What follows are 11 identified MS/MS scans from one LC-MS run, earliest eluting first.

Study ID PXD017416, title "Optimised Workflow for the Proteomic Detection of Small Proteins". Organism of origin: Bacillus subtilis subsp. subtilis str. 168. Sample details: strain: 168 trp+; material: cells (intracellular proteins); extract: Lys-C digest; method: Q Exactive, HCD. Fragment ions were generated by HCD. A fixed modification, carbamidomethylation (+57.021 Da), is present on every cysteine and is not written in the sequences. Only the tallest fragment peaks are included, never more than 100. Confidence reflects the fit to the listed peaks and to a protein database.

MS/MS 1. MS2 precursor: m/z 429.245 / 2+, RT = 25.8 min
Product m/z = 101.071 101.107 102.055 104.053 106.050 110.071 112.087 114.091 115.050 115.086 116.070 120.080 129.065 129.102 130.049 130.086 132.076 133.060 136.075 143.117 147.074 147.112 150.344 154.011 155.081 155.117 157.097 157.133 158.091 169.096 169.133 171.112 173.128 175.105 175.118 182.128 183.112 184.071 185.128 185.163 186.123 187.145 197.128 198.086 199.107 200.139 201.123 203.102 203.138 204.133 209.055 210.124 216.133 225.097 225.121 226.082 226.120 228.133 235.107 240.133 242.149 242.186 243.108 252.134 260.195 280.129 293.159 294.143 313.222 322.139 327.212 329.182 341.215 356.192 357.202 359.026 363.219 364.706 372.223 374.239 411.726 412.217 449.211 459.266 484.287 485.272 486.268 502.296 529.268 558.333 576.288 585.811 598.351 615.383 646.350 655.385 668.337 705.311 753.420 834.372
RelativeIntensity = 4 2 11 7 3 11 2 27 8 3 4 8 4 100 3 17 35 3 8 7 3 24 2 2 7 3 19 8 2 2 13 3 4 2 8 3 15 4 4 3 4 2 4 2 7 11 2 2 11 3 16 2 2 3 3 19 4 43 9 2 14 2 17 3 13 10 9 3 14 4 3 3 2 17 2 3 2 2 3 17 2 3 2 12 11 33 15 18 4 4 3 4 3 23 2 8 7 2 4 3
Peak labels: 101.071: immonium Q | 101.107: immonium K | 129.102: y1-H2O | 130.086: y1-NH3 | 147.112: y1 | 225.097: b2-H2O | 226.082: b2-NH3 | 242.186: y2-H2O | 243.108: b2 | 260.195: y2 | 356.192: b3 | 372.223: y6^2 | 374.239: y3 | 484.287: y4-H2O | 485.272: y4-NH3 | 502.296: y4 | 598.351: y5-NH3 | 615.383: y5
Sequences that fit:
- NQLQNLK - high
Elemental formula: C36H64N12O12
Calculated monoisotopic mass: 856.4767 Da

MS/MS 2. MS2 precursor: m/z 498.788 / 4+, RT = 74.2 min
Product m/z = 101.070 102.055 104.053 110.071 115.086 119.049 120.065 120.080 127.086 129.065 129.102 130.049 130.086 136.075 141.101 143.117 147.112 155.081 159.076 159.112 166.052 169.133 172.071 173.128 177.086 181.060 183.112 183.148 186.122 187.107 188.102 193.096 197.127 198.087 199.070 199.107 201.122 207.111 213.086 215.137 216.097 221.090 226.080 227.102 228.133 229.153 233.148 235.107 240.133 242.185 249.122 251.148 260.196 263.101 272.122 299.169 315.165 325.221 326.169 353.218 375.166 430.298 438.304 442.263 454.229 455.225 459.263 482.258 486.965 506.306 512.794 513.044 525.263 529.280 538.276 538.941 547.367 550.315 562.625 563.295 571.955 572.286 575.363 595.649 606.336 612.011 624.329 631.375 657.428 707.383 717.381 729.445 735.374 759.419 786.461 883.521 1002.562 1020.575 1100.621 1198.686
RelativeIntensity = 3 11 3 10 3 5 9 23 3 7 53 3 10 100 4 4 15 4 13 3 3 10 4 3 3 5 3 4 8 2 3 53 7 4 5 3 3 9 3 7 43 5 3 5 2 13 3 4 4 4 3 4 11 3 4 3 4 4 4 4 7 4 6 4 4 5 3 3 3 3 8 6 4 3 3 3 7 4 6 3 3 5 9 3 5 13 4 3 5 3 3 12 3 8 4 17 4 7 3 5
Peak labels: 101.070: immonium Q | 102.055: immonium E | 110.071: immonium H | 129.102: y1-H2O | 130.086: y1-NH3 | 136.075: immonium Y | 147.112: y1 | 193.096: a2 | 221.090: b2 | 242.185: y2-H2O | 260.196: y2 | 299.169: internal-VQA | 315.165: internal-TNV | 325.221: internal-PVK | 326.169: internal-PEV | 430.298: y4 | 438.304: internal-PVKL | 442.263: y8^2 | 454.229: internal-PEVQ | 525.263: internal-PEVQA | 575.363: internal-PVKLH | 624.329: internal-PEVQAV | 631.375: y11^2 | 657.428: y6 | 729.445: y13^2 | 786.461: y7 | 883.521: y8 | 1002.562: y9-H2O | 1020.575: y9
Sequences that fit:
- GYTNVPVKLHPEVQAVLK - high
Elemental formula: C92H150N24O25
Calculated monoisotopic mass: 1991.1204 Da

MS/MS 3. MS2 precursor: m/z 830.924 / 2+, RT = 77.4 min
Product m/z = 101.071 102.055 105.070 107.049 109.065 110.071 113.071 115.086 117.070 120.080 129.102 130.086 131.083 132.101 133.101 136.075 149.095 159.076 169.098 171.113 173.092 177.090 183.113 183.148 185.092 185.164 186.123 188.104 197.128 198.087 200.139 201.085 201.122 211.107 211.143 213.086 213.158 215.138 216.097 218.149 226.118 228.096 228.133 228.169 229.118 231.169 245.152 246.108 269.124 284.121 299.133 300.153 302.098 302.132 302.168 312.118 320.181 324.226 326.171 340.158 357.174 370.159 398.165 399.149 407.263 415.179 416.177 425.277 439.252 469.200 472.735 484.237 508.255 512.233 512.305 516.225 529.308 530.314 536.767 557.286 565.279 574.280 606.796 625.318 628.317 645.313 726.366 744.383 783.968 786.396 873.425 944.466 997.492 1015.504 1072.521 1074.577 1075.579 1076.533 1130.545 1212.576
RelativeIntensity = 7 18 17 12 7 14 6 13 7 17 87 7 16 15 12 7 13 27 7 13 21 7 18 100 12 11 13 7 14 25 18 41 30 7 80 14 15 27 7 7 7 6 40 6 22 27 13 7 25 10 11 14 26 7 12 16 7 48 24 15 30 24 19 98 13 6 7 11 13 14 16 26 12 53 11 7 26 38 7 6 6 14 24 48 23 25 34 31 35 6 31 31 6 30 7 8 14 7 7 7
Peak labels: 102.055: immonium E | 131.083: a2 | 132.101: y1 | 159.076: b2 | 213.158: y2-H2O | 228.096: b3-H2O | 231.169: y2 | 246.108: b3 | 299.133: b4-H2O | 472.735: b10^2 | 508.255: b11^2 | 536.767: b12^2 | 565.279: b13^2 | 574.280: b6 | 606.796: b14-H2O^2 | 645.313: b7 | 744.383: b8 | 873.425: b9 | 944.466: b10 | 997.492: b11-H2O | 1015.504: b11 | 1072.521: b12 | 1212.576: b14-H2O
Sequences that fit:
- SASAKEAVEAAGGTAEVI - high
Elemental formula: C69H117N19O28
Calculated monoisotopic mass: 1659.8315 Da

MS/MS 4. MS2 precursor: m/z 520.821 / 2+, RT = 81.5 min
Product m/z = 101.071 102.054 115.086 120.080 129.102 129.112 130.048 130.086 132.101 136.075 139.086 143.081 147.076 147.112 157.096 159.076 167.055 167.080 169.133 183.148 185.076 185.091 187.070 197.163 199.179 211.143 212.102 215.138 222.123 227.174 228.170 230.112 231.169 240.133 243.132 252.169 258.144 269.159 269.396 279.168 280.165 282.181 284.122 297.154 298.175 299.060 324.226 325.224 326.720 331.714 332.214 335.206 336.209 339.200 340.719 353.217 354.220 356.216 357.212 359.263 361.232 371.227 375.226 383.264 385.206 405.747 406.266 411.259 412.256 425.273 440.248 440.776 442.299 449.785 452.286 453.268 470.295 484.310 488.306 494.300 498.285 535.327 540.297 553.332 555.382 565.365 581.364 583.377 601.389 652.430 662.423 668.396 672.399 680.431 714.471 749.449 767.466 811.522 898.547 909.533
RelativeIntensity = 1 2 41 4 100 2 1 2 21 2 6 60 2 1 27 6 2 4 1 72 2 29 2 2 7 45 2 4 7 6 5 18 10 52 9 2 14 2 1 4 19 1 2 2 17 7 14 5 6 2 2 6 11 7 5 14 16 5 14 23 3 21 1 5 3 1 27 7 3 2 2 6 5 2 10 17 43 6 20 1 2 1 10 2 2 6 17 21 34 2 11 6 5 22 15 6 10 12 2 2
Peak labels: 102.054: immonium E | 115.086: a2 | 132.101: y1 | 143.081: b2 | 212.102: b3-H2O | 230.112: b3 | 231.169: y2 | 280.165: internal-SPI-H2O | 298.175: internal-SPI | 324.226: internal-PII | 339.200: internal-EKV-H2O | 353.217: internal-IEK-H2O | 356.216: internal-IIE | 357.212: internal-EKV | 359.263: y3 | 371.227: internal-IEK | 406.266: y7^2 | 411.259: internal-SPII | 412.256: a5 | 440.248: b5 | 440.776: y8-H2O^2 | 449.785: y8^2 | 453.268: internal-PIIE | 470.295: y4-H2O | 484.310: internal-IIEK | 488.306: y4 | 535.327: b6-H2O | 553.332: b6 | 581.364: internal-PIIEK | 583.377: y5-H2O | 601.389: y5 | 680.431: internal-PIIEKV | 714.471: y6 | 811.522: y7 | 909.533: b9
Sequences that fit:
- AASPIIEKVL - high
Elemental formula: C48H85N11O14
Calculated monoisotopic mass: 1039.6277 Da

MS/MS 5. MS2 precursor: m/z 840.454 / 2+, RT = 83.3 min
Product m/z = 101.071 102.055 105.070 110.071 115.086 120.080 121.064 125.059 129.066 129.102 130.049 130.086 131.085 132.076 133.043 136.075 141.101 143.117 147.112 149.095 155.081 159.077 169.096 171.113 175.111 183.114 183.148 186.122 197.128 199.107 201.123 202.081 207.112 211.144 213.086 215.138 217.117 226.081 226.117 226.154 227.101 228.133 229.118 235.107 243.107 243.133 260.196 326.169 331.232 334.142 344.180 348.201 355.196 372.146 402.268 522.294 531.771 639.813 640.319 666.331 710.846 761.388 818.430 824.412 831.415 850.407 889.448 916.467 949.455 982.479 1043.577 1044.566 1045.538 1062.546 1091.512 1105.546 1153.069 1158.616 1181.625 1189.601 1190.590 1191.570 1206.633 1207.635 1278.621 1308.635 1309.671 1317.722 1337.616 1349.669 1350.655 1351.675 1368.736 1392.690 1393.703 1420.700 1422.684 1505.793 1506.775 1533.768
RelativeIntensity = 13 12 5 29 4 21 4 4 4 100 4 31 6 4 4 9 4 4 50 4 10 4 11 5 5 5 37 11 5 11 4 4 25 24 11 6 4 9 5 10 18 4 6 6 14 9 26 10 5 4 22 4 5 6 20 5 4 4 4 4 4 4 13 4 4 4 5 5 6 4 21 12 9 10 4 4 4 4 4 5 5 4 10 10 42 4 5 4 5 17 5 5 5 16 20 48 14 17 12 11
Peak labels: 101.071: immonium Q | 102.055: immonium E | 120.080: immonium F | 129.102: y1-H2O | 130.086: y1-NH3 | 147.112: y1 | 207.112: a2 | 235.107: b2 | 260.196: y2 | 331.232: y3 | 402.268: y4 | 531.771: b9^2 | 639.813: b11^2 | 640.319: b11^2 13C | 666.331: b12-H2O^2 | 710.846: b13^2 | 850.407: b7 | 949.455: b8 | 1045.538: b9-NH3 | 1062.546: b9 | 1278.621: b11 | 1317.722: y12 | 1349.669: b12 | 1420.700: b13 | 1505.793: a14 | 1533.768: b14
Sequences that fit:
- SFQETTRVLTDAAIK - high
Elemental formula: C73H122N20O25
Calculated monoisotopic mass: 1678.8890 Da

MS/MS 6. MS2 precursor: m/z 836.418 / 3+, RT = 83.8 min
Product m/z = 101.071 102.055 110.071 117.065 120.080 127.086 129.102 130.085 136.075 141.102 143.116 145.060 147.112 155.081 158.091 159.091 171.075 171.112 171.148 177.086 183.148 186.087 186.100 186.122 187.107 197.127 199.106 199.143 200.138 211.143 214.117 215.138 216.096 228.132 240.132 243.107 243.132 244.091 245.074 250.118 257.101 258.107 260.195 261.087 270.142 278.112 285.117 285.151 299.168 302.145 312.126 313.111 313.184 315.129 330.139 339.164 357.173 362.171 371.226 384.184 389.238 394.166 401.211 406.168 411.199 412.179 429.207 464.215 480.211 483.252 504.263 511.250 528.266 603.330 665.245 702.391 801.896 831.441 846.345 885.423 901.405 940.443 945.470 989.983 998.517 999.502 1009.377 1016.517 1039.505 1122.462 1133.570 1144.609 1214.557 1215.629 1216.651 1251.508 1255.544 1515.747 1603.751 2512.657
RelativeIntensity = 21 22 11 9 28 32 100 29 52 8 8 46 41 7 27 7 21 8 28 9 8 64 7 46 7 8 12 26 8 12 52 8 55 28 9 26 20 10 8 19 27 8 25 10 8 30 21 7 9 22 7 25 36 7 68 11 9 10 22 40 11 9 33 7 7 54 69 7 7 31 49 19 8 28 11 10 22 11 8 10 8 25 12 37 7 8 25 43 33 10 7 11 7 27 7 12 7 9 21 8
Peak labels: 102.055: immonium E | 117.065: a2 | 129.102: y1-H2O | 130.085: y1-NH3 | 136.075: immonium Y | 145.060: b2 | 147.112: y1 | 158.091: internal-AN-CO | 171.148: internal-VV-CO | 186.087: internal-AN | 186.122: internal-NV-CO | 199.143: internal-VV | 200.138: internal-AK | 214.117: internal-NV | 215.138: internal-EI-CO | 216.096: b3 | 243.107: internal-GAN | 243.132: internal-EI | 244.091: internal-NE | 245.074: internal-DE | 250.118: internal-NY-CO | 260.195: y2 | 278.112: internal-NY | 302.145: a4 | 312.126: b4-H2O | 313.111: b4-NH3 | 313.184: internal-NVV | 315.129: internal-NEA | 330.139: b4 | 371.226: y3-H2O | 389.238: y3 | 401.211: a5 | 411.199: b5-H2O | 412.179: b5-NH3 | 429.207: b5 | 504.263: y4 | 511.250: b6-NH3 | 603.330: y5 | 702.391: y6 | 801.896: y15^2 | 831.441: y7 | 940.443: y17^2 | 989.983: y18^2 | 998.517: y9-H2O | 999.502: y9-NH3 | 1016.517: y9 | 1039.505: y19^2 | 1144.609: y10 | 1515.747: y14
Sequences that fit:
- SGANVVVNYSGNEAKANEVVDEIK as its M+1 isotope - high
Elemental formula: C106H172N30O40
Calculated monoisotopic mass: 2505.2347 Da

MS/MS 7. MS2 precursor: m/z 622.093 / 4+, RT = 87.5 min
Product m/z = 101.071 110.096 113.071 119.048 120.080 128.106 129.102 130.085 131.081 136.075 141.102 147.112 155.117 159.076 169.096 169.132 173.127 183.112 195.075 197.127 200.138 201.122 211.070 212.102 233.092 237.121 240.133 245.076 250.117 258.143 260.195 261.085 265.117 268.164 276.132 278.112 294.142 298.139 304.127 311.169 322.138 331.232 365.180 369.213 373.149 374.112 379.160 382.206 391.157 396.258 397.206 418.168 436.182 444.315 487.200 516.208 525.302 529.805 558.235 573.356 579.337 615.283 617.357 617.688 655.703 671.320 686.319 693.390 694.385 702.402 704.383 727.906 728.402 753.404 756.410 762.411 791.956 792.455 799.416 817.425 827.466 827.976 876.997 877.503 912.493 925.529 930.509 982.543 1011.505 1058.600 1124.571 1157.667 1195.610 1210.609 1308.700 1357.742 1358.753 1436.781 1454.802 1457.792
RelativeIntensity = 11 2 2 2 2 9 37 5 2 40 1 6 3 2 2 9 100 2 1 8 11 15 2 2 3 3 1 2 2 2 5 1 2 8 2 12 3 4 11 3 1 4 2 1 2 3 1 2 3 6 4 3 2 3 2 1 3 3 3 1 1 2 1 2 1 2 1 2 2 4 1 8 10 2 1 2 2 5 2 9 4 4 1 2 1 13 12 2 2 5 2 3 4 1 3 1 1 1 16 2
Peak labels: 129.102: y1-H2O | 130.085: y1-NH3 | 131.081: internal-GT-CO | 136.075: immonium Y | 141.102: internal-PA-CO | 147.112: y1 | 159.076: internal-GT | 169.096: internal-PA | 169.132: internal-PV-CO | 173.127: a2 | 183.112: b2-H2O | 197.127: internal-PV | 200.138: internal-AK | 201.122: b2 | 212.102: internal-NP | 237.121: internal-TY-CO | 240.133: b3-H2O | 245.076: internal-DE | 250.117: internal-YN-CO | 258.143: b3 | 260.195: y2 | 265.117: internal-TY | 268.164: internal-PVA | 278.112: internal-YN | 298.139: internal-PAE | 304.127: internal-GTY-H2O | 311.169: internal-NPV | 322.138: internal-GTY | 331.232: y3 | 379.160: internal-TYN | 382.206: internal-NPVA | 396.258: internal-PVAK | 397.206: internal-PAEV | 436.182: internal-GTYN | 444.315: y4 | 487.200: internal-IDEE | 525.302: internal-PAEVK | 529.805: y9^2 | 573.356: y5 | 579.337: y10^2 | 617.357: y17^3 | 617.688: y17^3 13C | 702.402: y6 | 727.906: y13^2 | 728.402: y13^2 13C | 762.411: y21^3 | 791.956: y14^2 | 799.416: y7-H2O | 817.425: y7 | 827.466: y15^2 | 876.997: y16^2 | 877.503: y16^2 13C | 912.493: y8-H2O | 925.529: y17^2 | 930.509: y8 | 982.543: y18^2 | 1058.600: y9 | 1157.667: y10 | 1357.742: y12 | 1358.753: y12 13C | 1436.781: y13-H2O | 1454.802: y13
Sequences that fit:
- TVGTYNPVAKPAEVKIDEELALK - high
Elemental formula: C112H185N27O36
Calculated monoisotopic mass: 2484.3476 Da

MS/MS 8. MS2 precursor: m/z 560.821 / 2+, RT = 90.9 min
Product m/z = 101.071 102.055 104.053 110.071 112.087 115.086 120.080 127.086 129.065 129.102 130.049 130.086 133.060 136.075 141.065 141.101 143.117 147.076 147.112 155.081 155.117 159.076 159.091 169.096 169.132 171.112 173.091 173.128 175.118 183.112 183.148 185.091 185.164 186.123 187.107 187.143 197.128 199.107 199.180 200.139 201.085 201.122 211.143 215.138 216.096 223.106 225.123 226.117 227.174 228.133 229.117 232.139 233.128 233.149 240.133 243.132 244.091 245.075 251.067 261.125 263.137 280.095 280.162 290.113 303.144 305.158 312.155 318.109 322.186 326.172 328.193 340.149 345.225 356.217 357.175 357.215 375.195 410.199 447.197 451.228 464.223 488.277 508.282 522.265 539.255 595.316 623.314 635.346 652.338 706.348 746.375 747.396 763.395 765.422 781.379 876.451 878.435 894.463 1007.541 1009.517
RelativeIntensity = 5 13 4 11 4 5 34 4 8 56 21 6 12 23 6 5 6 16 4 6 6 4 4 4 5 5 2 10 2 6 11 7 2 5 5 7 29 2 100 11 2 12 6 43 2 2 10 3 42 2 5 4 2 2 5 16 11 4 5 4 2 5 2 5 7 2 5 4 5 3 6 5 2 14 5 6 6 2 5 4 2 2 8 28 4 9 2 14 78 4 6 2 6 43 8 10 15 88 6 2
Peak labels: 102.055: immonium E | 112.087: immonium R-NH3 | 136.075: immonium Y | 171.112: y2-H2O | 199.180: a2 | 227.174: b2 | 328.193: y3-NH3 | 345.225: y3 | 356.217: b3 | 464.223: internal-GSYR | 508.282: y4 | 595.316: y5 | 652.338: y6 | 765.422: y7 | 876.451: y8-H2O | 894.463: y8 | 1007.541: y9
Sequences that fit:
- LIEIGSYRGI - high
Elemental formula: C51H85N13O15
Calculated monoisotopic mass: 1119.6288 Da

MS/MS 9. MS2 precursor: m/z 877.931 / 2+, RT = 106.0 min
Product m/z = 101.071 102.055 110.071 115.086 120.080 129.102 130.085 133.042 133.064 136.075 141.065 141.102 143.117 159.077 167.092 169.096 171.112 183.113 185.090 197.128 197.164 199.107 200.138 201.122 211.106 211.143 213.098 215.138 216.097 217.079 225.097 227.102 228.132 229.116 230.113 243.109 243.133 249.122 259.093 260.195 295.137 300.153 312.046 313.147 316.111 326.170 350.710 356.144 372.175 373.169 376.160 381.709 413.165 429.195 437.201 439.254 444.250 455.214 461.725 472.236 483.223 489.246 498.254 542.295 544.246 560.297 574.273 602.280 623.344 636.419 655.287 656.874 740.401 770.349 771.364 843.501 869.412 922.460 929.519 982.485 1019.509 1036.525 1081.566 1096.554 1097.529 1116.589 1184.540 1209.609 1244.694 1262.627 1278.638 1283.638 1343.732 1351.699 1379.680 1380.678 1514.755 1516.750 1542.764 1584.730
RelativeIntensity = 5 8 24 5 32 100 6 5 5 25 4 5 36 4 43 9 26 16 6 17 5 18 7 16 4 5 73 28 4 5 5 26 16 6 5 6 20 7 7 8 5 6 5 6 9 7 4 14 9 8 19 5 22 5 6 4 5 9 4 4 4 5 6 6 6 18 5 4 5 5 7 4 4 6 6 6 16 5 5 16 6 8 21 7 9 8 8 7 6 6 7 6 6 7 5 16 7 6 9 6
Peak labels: 110.071: immonium H | 120.080: immonium F | 136.075: immonium Y | 143.117: a2 | 171.112: b2 | 213.098: y2 | 373.169: b4 | 376.160: y3 | 461.725: y8^2 | 472.236: b5 | 489.246: y4 | 869.412: p-NH3^2 | 922.460: y8 | 1184.540: y10 | 1283.638: y11 | 1351.699: a13 | 1379.680: b13 | 1514.755: a14 | 1542.764: b14 | 1584.730: y14
Sequences that fit:
- GISDVVFDRGGYLYHG - high
Elemental formula: C80H115N21O24
Calculated monoisotopic mass: 1753.8424 Da

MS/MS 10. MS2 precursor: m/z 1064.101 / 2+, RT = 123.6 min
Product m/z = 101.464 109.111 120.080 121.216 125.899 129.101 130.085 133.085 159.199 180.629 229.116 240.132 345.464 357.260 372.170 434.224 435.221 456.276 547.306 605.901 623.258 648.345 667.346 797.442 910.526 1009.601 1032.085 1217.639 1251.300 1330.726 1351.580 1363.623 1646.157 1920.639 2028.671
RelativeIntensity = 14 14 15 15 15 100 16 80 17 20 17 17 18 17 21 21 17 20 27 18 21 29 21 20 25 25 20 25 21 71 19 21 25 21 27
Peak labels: 129.101: y1-H2O | 130.085: y1-NH3 | 434.224: y4 | 456.276: b4 | 547.306: y5 | 648.345: y6 | 667.346: b6-NH3 | 797.442: b7 | 910.526: b8 | 1009.601: b9 | 1217.639: y11 | 1330.726: y12
Sequences that fit:
- KVIDNNIIVLEDLTLDTAK - fairly high
Elemental formula: C94H163N23O32
Calculated monoisotopic mass: 2126.1835 Da

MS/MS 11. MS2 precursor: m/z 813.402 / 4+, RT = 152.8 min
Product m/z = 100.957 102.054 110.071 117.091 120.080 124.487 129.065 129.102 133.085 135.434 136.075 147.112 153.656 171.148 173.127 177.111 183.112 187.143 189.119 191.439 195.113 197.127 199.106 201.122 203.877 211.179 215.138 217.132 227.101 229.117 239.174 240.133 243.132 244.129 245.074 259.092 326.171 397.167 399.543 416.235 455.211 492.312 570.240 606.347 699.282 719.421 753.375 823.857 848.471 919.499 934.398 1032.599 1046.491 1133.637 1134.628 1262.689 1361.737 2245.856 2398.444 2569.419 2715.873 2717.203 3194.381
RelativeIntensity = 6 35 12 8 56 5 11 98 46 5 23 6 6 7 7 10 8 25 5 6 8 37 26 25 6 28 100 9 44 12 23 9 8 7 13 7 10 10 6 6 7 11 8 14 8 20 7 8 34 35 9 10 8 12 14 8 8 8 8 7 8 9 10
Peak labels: 102.054: a1 | 120.080: immonium F | 129.102: y1-H2O | 147.112: y1 | 215.138: a2 | 243.132: b2 | 416.235: y7-NH3^2 | 455.211: internal-PELD | 570.240: internal-PELDD | 606.347: y5 | 699.282: internal-PELDDE | 719.421: y6 | 848.471: y7 | 919.499: y8 | 1032.599: y9 | 1133.637: y10 | 1262.689: y11 | 1361.737: y12
Sequences that fit:
- ELPELDDEFAKDIDEEVETLAELTEKTK as its M+1 isotope - fairly high
Elemental formula: C141H225N31O56
Calculated monoisotopic mass: 3248.5711 Da